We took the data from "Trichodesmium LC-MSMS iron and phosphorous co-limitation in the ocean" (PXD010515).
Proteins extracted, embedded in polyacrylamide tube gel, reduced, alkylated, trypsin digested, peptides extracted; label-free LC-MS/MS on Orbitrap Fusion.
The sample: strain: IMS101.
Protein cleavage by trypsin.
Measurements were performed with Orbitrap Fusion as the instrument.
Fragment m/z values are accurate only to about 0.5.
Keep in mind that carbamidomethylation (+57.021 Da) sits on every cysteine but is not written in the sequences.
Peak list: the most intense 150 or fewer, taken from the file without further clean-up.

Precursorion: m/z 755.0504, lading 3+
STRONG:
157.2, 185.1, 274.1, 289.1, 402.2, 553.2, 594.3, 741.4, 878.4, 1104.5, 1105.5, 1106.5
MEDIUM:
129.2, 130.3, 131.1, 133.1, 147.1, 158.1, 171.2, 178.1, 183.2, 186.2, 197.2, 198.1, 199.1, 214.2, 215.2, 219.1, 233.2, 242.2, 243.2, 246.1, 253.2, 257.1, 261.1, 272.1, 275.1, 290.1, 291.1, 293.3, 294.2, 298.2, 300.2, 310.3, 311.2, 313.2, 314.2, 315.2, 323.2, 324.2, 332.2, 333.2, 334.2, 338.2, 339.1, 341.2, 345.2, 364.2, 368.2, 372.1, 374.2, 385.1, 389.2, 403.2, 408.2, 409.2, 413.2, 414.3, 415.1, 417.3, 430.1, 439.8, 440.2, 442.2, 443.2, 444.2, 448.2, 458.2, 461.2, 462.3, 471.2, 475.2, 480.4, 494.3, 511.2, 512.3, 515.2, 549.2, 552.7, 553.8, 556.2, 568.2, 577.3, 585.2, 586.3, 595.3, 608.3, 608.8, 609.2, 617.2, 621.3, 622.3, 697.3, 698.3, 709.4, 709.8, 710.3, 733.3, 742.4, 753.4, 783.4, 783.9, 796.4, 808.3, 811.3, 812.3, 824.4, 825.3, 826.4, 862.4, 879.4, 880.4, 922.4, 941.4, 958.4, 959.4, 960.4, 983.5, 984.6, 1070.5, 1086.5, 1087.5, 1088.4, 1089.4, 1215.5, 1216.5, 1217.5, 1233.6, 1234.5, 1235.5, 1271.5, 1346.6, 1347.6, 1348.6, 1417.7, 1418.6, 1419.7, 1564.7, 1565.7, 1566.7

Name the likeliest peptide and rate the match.
AILCQLFALEPEHFWNFK (99%)

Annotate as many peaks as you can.
y8: 1104.5
a2: 157.2
b2: 185.1
y6: 878.4
y4: 594.3
y5: 741.4
y15++: 983.5
y8++: 552.7
y6 13C: 879.4
y8-NH3 or y17-H2O++: 1087.5
y3: 408.2
y11: 1417.7
y9: 1233.6
y4 13C: 595.3
y10: 1346.6
y12++: 783.4
b3: 298.2
y1: 147.1
y12: 1564.7
b5: 586.3
y11++: 709.8
y8-H2O: 1086.5
y6++: 439.8
y1-H2O: 129.2
y4-NH3: 577.3
b4: 458.2
y9++: 617.2
b5-H2O: 568.2

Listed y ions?
y1, y3, y4, y5, y6, y8, y9, y10, y11, y12 and y15.

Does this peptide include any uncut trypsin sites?
No missed cleavages.